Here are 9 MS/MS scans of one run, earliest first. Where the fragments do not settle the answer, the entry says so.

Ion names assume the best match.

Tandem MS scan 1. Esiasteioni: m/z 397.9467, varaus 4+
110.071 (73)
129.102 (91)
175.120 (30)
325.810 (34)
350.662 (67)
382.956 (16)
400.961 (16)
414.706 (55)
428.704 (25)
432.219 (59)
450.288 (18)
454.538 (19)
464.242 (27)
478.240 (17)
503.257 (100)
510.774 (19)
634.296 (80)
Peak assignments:
  503.257 y5
  634.296 y6
  110.071 imm. H
  432.219 y4
  175.120 y1
  454.538 y12(3+)
  478.240 b8(2+)
Sequences that fit:
#1 VKFRDDGHMAGAER - 0.90
Mass error: +0.1 ppm
Explained intensity: 51%
Protein match: Methyl-accepting chemotaxis protein (CCNA_02402, A0A0H3CAJ9)
Protein positions: 54-67

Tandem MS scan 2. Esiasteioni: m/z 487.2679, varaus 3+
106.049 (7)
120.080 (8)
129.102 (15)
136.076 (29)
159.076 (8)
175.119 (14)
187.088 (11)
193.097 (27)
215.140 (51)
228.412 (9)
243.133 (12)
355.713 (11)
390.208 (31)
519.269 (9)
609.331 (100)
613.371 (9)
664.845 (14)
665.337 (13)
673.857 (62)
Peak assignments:
  609.331 y12(2+)
  673.857 y13(2+)
  215.140 a2
  390.208 y4
  175.119 y1
  664.845 y13-18(2+)
  665.337 y13-17(2+)
  243.133 b2
  613.371 b5
  159.076 internal-AS
Sequences that fit:
#1 LETIRGEASLGGTR - 0.90
Mass error: +1.9 ppm
Explained intensity: 71%
Protein match: DctA-YdbH superfamily protein (CCNA_03665, A0A0H3CCS4)
Protein positions: 657-670

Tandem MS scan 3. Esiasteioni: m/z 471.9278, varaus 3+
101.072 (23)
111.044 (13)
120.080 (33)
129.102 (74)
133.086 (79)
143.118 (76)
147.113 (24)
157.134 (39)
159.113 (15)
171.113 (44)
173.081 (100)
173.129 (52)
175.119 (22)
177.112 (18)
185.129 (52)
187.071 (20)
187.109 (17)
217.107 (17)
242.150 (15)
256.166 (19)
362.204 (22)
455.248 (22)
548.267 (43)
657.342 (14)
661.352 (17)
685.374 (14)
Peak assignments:
  143.118 a2
  129.102 y1-18
  171.113 b2
  548.267 y6
  147.113 y1
  101.072 imm. Q
  362.204 y4
  256.166 internal-ALA
  661.352 y7
  242.150 b3
Sequences that fit:
#1 AVALAAQQIADGSAK - 0.90
Mass error: -0.5 ppm
Explained intensity: 40%
Protein match: Acetyl-CoA acetyltransferase (CCNA_00544, A0A0H3C5Q0)
Protein positions: 94-108

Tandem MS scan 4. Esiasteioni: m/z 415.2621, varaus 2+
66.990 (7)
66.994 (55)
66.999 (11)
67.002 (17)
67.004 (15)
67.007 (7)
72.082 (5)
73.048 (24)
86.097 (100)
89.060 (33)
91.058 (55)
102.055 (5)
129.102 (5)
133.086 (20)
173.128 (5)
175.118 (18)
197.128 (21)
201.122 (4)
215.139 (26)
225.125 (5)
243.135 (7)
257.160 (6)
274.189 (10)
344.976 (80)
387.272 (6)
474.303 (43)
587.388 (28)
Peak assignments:
  86.097 imm. L/I
  474.303 y4
  587.388 y5
  215.139 a2
  175.118 y1
  274.189 y2
  243.135 b2
  257.160 y2-17
  387.272 y3
  72.082 imm. V
  225.125 b2-18
  102.055 a1
  173.128 internal-LS-28
  201.122 internal-LS
Sequences that fit:
#1 EILSIVR - 0.99
Mass error: +3.3 ppm
Explained intensity: 43%
Protein match: 2-oxoglutarate dehydrogenase E1 component (sucA, A0A0H3C4B5)
Protein positions: 186-192

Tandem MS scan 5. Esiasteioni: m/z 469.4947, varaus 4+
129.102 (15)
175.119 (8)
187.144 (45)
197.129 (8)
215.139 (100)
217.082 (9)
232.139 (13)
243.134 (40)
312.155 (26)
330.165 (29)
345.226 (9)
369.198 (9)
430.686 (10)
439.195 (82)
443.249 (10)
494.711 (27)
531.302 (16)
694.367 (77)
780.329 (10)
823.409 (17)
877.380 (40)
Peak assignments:
  215.139 internal-TL
  439.195 y7(2+)
  187.144 internal-TL-28
  877.380 y7
  330.165 b3
  494.711 y8-18(2+)
  312.155 b3-18
  232.139 y2
  430.686 y7-17(2+)
  780.329 y6
  443.249 b4
  369.198 y3
  217.082 internal-DT
  175.119 y1
  197.129 internal-TL-18
Sequences that fit:
#1 IDTLLVTLEPC(cam)NHHGR - 0.90
Mass error: +1.5 ppm
Explained intensity: 71%
Protein match: Riboflavin biosynthesis protein RibD (CCNA_00929, A0A0H3C5Y7)
Protein positions: 78-93
Likely interfering peptide: IEYWGLR, 2+, precursor 468.75. Ions: b2 243.134, y3 345.226, y4 531.302, y5 694.367, y6 823.409

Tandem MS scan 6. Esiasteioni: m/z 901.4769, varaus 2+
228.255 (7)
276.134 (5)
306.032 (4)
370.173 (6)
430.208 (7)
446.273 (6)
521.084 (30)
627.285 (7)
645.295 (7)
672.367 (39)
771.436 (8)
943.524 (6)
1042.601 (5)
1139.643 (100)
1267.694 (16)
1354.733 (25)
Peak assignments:
  1139.643 y11
  672.367 y6
  1354.733 y14
  1267.694 y13
  771.436 y7
  645.295 b8-18
  430.208 b5-18
  446.273 y4
  943.524 y9
  276.134 internal-FGA
Sequences that fit:
#1 ATFGASGAPVTAVPESAIR - 0.90
Mass error: +1.2 ppm
Explained intensity: 79%
Protein match: RND family efflux transporter, MFP subunit (CCNA_03300, A0A0H3CC02)
Protein positions: 285-303

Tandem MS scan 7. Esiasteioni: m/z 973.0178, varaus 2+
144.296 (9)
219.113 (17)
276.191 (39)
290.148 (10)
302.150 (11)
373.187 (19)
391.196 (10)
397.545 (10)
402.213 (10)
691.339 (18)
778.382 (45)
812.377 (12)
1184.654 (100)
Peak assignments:
  1184.654 y11
  373.187 b4-18
  219.113 b2
  391.196 b4
  290.148 b3
Sequences that fit:
#1 AFATVEAAPVSDDQAVILK - 0.60

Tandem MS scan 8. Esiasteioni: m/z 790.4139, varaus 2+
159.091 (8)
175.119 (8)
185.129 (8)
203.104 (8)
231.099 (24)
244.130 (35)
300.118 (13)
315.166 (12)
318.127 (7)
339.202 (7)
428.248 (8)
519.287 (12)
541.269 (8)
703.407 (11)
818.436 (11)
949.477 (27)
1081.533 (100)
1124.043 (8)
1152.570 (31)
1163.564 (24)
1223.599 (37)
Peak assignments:
  1081.533 y9
  1223.599 y11
  244.130 b3
  1152.570 y10
  185.129 internal-IA
  428.248 b5
  175.119 y1
  541.269 y9(2+)
  339.202 b4-18
Sequences that fit:
#1 SGVIAAPEYAELGFR - 0.90
Mass error: +5.7 ppm
Explained intensity: 59%
Protein match: 3-oxoacyl-[acyl-carrier-protein] synthase 1 (CCNA_03835, A0A0H3CCM3)
Protein positions: 31-45
Likely interfering peptide: TESVDVMDALGSSIR, 2+, precursor 790.38. Ions: b2 231.099, b3 318.127, y5 519.287, y7 703.407, y8 818.436, y9 949.477

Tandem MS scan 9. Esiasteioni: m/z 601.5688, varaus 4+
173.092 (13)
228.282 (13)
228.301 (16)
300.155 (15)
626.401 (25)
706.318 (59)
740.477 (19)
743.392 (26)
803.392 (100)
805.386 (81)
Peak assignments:
  803.392 y7
  805.386 b7
  706.318 b6
  743.392 y14(2+)
  300.155 internal-IAD
Sequences that fit:
#1 YRDEAAVIADLLAAKPLSSEDR - 0.60

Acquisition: Species sampled: Caulobacter vibrioides. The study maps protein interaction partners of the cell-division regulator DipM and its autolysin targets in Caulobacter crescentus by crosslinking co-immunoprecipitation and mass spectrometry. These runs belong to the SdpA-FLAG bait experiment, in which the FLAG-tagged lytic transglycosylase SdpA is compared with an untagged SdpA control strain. Experimental condition: strain: NA1000 derivative; material: cells; extract: anti-FLAG co-immunoprecipitation after formaldehyde crosslinking. Cleavage enzyme: trypsin. How were the spectra acquired? On Q Exactive Plus, using HCD.